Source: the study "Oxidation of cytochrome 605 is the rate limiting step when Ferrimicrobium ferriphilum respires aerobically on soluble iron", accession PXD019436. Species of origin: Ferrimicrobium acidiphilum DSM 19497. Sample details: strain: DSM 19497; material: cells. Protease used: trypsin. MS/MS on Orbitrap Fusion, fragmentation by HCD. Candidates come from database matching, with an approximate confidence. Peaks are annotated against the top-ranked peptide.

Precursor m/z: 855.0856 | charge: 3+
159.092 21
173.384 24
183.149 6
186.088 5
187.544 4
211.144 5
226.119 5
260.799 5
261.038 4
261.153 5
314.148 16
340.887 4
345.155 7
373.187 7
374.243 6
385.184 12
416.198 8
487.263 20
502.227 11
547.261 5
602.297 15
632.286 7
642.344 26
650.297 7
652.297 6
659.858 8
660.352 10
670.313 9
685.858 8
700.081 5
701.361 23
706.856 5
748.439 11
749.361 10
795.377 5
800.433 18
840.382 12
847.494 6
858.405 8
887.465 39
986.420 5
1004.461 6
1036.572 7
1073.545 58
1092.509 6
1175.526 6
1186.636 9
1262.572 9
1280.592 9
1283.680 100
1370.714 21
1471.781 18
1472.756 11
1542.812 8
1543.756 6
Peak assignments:
* 487.263 = y4
* 602.297 = y5
* 701.361 = y6
* 800.433 = y7
* 887.465 = y8
* 1073.545 = y9
* 1186.636 = y10
* 1283.680 = y11
* 642.344 = y11(2+)
* 1370.714 = y12
* 685.858 = y12(2+)
* 1471.781 = y13
* 1542.812 = y14
* 186.088 = b2
* 314.148 = b3
* 385.184 = b4
* 670.313 = b7
* 858.405 = b9
* 1092.509 = b11
* 1280.592 = b13
* 652.297 = b7-18
* 840.382 = b9-18
* 1175.526 = b12-18
* 1262.572 = b13-18
* 183.149 = PI-28 internal
* 211.144 = PI internal
* 373.187 = WSV internal
* 159.092 = immonium W
First choice: NAQAGDLSTYATSPIWSVVDGPWK
P(correct): 0.99
Close rivals: nothing close
PTMs: none | Calculated monoisotopic mass: 2562.2391 Da | Error: -1.6 ppm | Explained intensity: 72% | Protein match: Periplasmic oligopeptide-binding protein (oppA, A0A0D8FXN5) | Organism: Ferrimicrobium acidiphilum